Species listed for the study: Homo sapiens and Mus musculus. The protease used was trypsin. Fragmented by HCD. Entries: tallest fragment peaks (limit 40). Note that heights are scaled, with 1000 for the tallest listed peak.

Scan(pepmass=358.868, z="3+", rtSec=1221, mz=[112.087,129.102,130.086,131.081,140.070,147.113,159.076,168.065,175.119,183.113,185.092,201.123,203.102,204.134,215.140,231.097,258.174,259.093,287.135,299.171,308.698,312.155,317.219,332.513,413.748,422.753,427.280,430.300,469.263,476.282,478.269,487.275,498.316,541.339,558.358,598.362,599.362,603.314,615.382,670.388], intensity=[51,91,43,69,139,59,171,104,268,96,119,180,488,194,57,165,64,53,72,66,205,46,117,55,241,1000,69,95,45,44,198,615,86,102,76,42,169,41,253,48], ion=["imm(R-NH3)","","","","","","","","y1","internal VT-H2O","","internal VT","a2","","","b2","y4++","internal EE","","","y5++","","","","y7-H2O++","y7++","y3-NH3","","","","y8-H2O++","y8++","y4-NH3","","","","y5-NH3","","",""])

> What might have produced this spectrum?
TEEVTALRR
Reliability: 99%

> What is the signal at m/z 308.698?
m/z 308.698 is assigned as y5++, that is, the last 5 residues (TALRR), charge 2+.

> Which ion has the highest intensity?
The ion y7++ gives the peak at m/z 422.753; it corresponds to the last 7 residues (EVTALRR), charge 2+.

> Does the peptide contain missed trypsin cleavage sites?
1: after R8.

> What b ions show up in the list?
b2.